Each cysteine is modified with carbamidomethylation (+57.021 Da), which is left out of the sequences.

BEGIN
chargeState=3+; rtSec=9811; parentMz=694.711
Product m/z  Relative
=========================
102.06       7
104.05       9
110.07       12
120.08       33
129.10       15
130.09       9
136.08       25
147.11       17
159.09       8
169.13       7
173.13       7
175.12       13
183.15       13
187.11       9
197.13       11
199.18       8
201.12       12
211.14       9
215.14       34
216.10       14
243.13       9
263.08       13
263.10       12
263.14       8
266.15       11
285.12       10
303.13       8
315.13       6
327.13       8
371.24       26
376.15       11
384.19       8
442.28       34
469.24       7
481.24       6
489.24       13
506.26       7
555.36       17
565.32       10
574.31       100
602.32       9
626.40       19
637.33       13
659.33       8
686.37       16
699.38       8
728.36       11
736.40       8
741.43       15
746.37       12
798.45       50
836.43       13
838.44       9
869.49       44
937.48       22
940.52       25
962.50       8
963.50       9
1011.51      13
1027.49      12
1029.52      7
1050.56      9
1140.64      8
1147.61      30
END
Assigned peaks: 175.12 (y1), 371.24 (y3), 442.28 (y4), 555.36 (y5), 626.40 (y6), 741.43 (y7), 798.45 (y8), 869.49 (y9), 940.52 (y10), 1140.64 (y12), 216.10 (b2), 303.13 (b3), 489.24 (b5), 659.33 (b7), 746.37 (b8), 1029.52 (b11), 285.12 (b3-H2O), 384.19 (b4-H2O), 728.36 (b8-H2O), 1011.51 (b11-H2O), 315.13 (int. AAGD)
Likeliest peptide: TNSVSGLSPVSLAAGDALAPVR, 0.99
Modified residues: none
Monoisotopic mass: 2081.1117 Da
Explained intensity: 37%
Bonds covered: 16 of 21
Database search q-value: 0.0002
From protein: Protein scribble homolog (SCRIB, A0A8V0XTC7)
Location: 1669-1690
Observed mass: 2081.111 Da
Order taken from the database: T1-N2, V4-S5, G6-L7, P9-V10, P20-V21
Likely interfering peptide: DM[+15.9949]IILPEMVGSM[+15.9949]VGVYNGK [z=3] - 147.11 (y1), 481.24 (y4), 602.32 (b5), 637.33 (y6), 699.38 (b6), 736.40 (y7), 1027.49 (y10)

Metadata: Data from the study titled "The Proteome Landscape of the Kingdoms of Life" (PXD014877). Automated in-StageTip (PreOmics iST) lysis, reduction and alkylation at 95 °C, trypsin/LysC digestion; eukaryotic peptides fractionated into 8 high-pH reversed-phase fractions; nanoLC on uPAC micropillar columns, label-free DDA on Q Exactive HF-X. The proteins had been digested by trypsin. Dissociation method: HCD.